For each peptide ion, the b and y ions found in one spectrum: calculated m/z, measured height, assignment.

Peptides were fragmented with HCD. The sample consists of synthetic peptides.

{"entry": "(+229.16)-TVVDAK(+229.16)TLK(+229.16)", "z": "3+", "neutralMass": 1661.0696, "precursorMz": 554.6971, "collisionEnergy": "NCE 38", "peakList": [[331.218, 19, "b1"], [376.276, 38, "y1"], [430.286, 17, "b2"], [474.336, 4, "y4(2+)"], [489.360, 10, "y2"], [509.855, 100, "y5(2+)"], [529.355, 12, "b3"], [536.842, 7, "b6(2+)"], [567.368, 12, "y6(2+)"], [587.366, 9, "b7(2+)"], [590.407, 12, "y3"], [616.903, 14, "y7(2+)"], [643.908, 7, "b8(2+)"], [644.382, 52, "b4"], [666.437, 20, "y8(2+)"], [1018.703, 3, "y5"]]}

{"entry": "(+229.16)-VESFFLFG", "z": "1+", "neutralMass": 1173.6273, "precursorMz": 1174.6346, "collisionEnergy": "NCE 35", "peakList": [[223.108, 3, "y2"], [329.239, 51, "b1"], [458.281, 76, "b2"], [545.313, 68, "b3"], [692.382, 92, "b4"], [839.450, 100, "b5"], [952.534, 55, "b6"], [1099.603, 5, "b7"]]}

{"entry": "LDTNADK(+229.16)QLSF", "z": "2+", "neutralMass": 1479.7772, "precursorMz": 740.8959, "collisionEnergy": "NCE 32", "peakList": [[166.086, 29, "y1"], [229.118, 54, "b2"], [253.118, 33, "y2"], [330.166, 13, "b3"], [494.269, 28, "b7(2+)"], [515.246, 19, "b5"], [558.298, 23, "b8(2+)"], [851.519, 56, "y5"], [966.546, 100, "y6"], [987.531, 61, "b7"], [1037.583, 71, "y7"], [1115.589, 56, "b8"], [1151.626, 38, "y8"], [1228.673, 14, "b9"], [1252.673, 38, "y9"], [1367.700, 14, "y10"]]}

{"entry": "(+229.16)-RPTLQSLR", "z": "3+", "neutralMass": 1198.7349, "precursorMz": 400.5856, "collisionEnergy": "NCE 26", "peakList": [[175.119, 86, "y1"], [188.121, 1, "y3(2+)"], [193.639, 26, "b1(2+)"], [252.150, 4, "y4(2+)"], [288.203, 8, "y2"], [292.690, 6, "b3(2+)"], [308.692, 4, "y5(2+)"], [349.232, 11, "b4(2+)"], [375.235, 60, "y3"], [407.743, 13, "y7(2+)"], [413.261, 37, "b5(2+)"], [456.777, 100, "b6(2+)"], [503.294, 89, "y4"], [513.319, 68, "b7(2+)"], [616.378, 25, "y5"], [697.456, 2, "b4"], [717.425, 5, "y6"], [814.478, 20, "y7"], [912.546, 7, "b6"]]}

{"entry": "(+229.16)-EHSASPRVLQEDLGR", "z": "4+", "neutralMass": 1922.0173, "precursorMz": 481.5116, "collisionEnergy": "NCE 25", "peakList": [[175.119, 20, "y1"], [232.140, 10, "y2"], [248.639, 60, "b2(2+)"], [292.156, 70, "b3(2+)"], [327.674, 40, "b4(2+)"], [345.224, 50, "y3"], [359.213, 20, "b1"], [371.190, 20, "b5(2+)"], [445.584, 40, "b10(3+)"], [460.251, 40, "y4"], [465.256, 10, "y8(2+)"], [488.598, 10, "b11(3+)"], [496.272, 50, "b2"], [526.941, 30, "b12(3+)"], [543.307, 10, "y9(2+)"], [583.304, 10, "b3"], [589.294, 20, "y5"], [591.833, 70, "y10(2+)"], [603.843, 20, "b9(2+)"], [635.349, 100, "y11(2+)"], [667.873, 20, "b10(2+)"], [670.868, 90, "y12(2+)"], [714.384, 70, "y13(2+)"], [789.907, 10, "b12(2+)"]]}

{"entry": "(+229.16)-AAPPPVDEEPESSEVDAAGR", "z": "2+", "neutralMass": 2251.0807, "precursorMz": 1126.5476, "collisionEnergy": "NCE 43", "peakList": [[175.119, 14, "y1"], [232.140, 4, "y2"], [301.207, 100, "b1"], [303.178, 5, "y3"], [372.244, 63, "b2"], [374.215, 76, "y4"], [469.297, 11, "b3"], [489.242, 7, "y5"], [588.310, 9, "y6"], [717.353, 3, "y7"], [762.471, 1, "b6"], [804.385, 4, "y8"], [877.498, 2, "b7"], [891.417, 13, "y9"], [892.403, 6, "y17(2+)"], [1020.459, 2, "y10"], [1117.512, 29, "y11"], [1135.583, 2, "b9"], [1246.555, 5, "y12"], [1375.597, 10, "y13"], [1490.624, 3, "y14"], [1686.745, 3, "y16"], [1783.798, 1, "y17"]]}

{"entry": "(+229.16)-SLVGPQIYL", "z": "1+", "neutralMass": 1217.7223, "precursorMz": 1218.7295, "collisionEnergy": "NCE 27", "peakList": [[317.202, 8, "b1"], [430.286, 29, "b2"], [529.355, 100, "b3"], [586.376, 47, "b4"], [633.361, 11, "y5"], [683.429, 3, "b5"], [690.382, 6, "y6"], [789.451, 7, "y7"], [811.488, 45, "b6"], [902.535, 4, "y8"], [924.572, 88, "b7"], [1087.635, 49, "b8"]]}

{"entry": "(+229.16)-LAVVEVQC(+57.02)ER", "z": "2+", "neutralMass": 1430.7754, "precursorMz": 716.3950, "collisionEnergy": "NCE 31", "peakList": [[175.119, 44, "y1"], [304.162, 3, "y2"], [343.254, 74, "b1"], [414.291, 57, "b2"], [464.192, 6, "y3"], [513.360, 54, "b3"], [592.251, 8, "y4"], [612.428, 37, "b4"], [691.319, 48, "y5"], [741.471, 75, "b5"], [820.362, 32, "y6"], [840.539, 37, "b6"], [919.430, 55, "y7"], [968.598, 28, "b7"], [1018.499, 41, "y8"], [1089.536, 100, "y9"], [1128.628, 7, "b8"], [1257.671, 24, "b9"]]}

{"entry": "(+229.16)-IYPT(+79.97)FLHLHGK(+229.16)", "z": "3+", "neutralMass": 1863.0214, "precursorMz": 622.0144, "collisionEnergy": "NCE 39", "peakList": [[285.682, 40, "y3(2+)"], [342.224, 10, "y4(2+)"], [343.254, 25, "b1"], [376.276, 28, "y1"], [410.753, 15, "y5(2+)"], [433.297, 88, "y2"], [467.295, 3, "y6(2+)"], [506.318, 43, "b2"], [540.829, 2, "y7(2+)"], [570.356, 100, "y3"], [603.370, 2, "b3"], [683.440, 27, "y4"], [820.499, 7, "y5"], [933.583, 2, "y6"]]}

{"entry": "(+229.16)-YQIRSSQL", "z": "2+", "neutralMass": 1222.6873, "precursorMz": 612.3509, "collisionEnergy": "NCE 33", "peakList": [[132.102, 9, "y1"], [260.160, 13, "y2"], [393.234, 52, "b1"], [395.742, 60, "b4(2+)"], [439.258, 25, "b5(2+)"], [482.774, 21, "b6(2+)"], [521.292, 65, "b2"], [546.804, 100, "b7(2+)"], [590.326, 21, "y5"], [634.376, 47, "b3"], [703.410, 15, "y6"], [831.468, 44, "y7"]]}

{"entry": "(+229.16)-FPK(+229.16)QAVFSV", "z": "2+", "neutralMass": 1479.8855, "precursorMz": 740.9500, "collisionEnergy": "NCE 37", "peakList": [[118.086, 1, "y1"], [205.118, 10, "y2"], [352.187, 3, "y3"], [377.239, 56, "b1"], [474.291, 2, "b2"], [480.308, 33, "b4(2+)"], [515.826, 100, "b5(2+)"], [565.360, 85, "b6(2+)"], [638.895, 39, "b7(2+)"], [682.411, 16, "b8(2+)"], [831.549, 1, "b3"], [959.608, 3, "b4"], [1007.609, 2, "y7"], [1030.645, 4, "b5"], [1104.661, 24, "y8"], [1129.713, 3, "b6"]]}

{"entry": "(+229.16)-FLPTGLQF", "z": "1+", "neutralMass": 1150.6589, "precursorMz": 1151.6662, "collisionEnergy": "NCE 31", "peakList": [[294.145, 5, "y2"], [377.239, 87, "b1"], [490.323, 100, "b2"], [587.375, 3, "b3"], [662.351, 22, "y6"], [688.423, 12, "b4"], [745.445, 19, "b5"], [775.435, 6, "y7"], [858.529, 13, "b6"], [986.587, 8, "b7"]]}

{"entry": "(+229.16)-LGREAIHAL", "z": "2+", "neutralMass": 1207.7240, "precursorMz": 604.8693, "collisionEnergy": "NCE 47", "peakList": [[132.102, 32, "y1"], [203.139, 16, "y2"], [340.198, 100, "y3"], [343.213, 89, "b4(2+)"], [343.254, 65, "b1"], [378.732, 95, "b5(2+)"], [400.276, 35, "b2"], [435.274, 41, "b6(2+)"], [453.282, 5, "y4"], [503.803, 57, "b7(2+)"], [556.377, 24, "b3"], [685.419, 57, "b4"], [756.457, 73, "b5"], [866.484, 14, "y8"], [869.541, 43, "b6"]]}

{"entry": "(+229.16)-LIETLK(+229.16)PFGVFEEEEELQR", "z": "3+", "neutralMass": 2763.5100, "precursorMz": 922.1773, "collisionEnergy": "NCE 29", "peakList": [[175.119, 16, "y1"], [303.178, 2, "y2"], [343.254, 26, "b1"], [416.262, 13, "y3"], [456.338, 15, "b2"], [545.304, 12, "y4"], [578.889, 100, "b6(2+)"], [585.381, 14, "b3"], [627.415, 3, "b7(2+)"], [674.347, 12, "y5"], [686.429, 10, "b4"], [700.950, 18, "b8(2+)"], [729.460, 14, "b9(2+)"], [778.994, 28, "b10(2+)"], [799.513, 11, "b5"], [803.389, 10, "y6"], [804.881, 4, "y13(2+)"], [852.529, 11, "b11(2+)"], [917.050, 16, "b12(2+)"], [932.432, 11, "y7"], [981.571, 15, "b13(2+)"], [983.510, 14, "y14(2+)"], [1040.052, 6, "y15(2+)"], [1046.093, 16, "b14(2+)"], [1061.475, 10, "y8"], [1090.575, 17, "y16(2+)"], [1110.614, 15, "b15(2+)"], [1155.097, 20, "y17(2+)"], [1156.771, 9, "b6"], [1175.135, 25, "b16(2+)"], [1208.543, 23, "y9"], [1211.639, 29, "y18(2+)"], [1231.677, 9, "b17(2+)"], [1295.706, 13, "b18(2+)"], [1307.611, 6, "y10"], [1364.633, 16, "y11"], [1400.892, 1, "b8"], [1511.701, 5, "y12"], [1556.982, 1, "b10"], [1608.754, 71, "y13"]]}